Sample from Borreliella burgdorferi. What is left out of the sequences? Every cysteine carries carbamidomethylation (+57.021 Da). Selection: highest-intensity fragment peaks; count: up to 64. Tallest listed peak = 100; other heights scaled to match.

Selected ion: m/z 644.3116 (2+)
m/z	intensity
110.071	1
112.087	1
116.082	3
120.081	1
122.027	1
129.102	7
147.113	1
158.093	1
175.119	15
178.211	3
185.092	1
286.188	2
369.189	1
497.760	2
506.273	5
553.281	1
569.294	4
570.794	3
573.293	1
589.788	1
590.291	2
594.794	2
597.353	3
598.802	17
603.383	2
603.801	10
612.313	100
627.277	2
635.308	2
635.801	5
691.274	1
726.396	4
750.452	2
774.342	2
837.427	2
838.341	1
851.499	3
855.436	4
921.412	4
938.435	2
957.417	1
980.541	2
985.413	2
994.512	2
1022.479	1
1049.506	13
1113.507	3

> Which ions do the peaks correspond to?
immonium R-NH3 112.087
immonium F 120.081
y1-NH3 158.093
y1 175.119
y2-NH3 286.188
b3-CH4SO 369.189
y7-NH3++ 497.760
y7++ 506.273
y8++ 570.794
y4 597.353
p-CH4SO++ 612.313
b5-CH4SO 627.277
p-H2O++ 635.308
p-NH3++ 635.801
b5 691.274
y5 726.396
b6-CH4SO 774.342
y6-H2O 837.427
b6 838.341
y6 855.436
b7-CH4SO 921.412
a7 957.417
b7 985.413
y7-NH3 994.512
b8-CH4SO 1049.506
b8 1113.507

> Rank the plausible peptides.
M[Oxidation]EREEFFKR
How sure: 99%
Alternatives: none close

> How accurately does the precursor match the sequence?
Compared with the calculated m/z (644.3112), the error amounts to +0.7 ppm.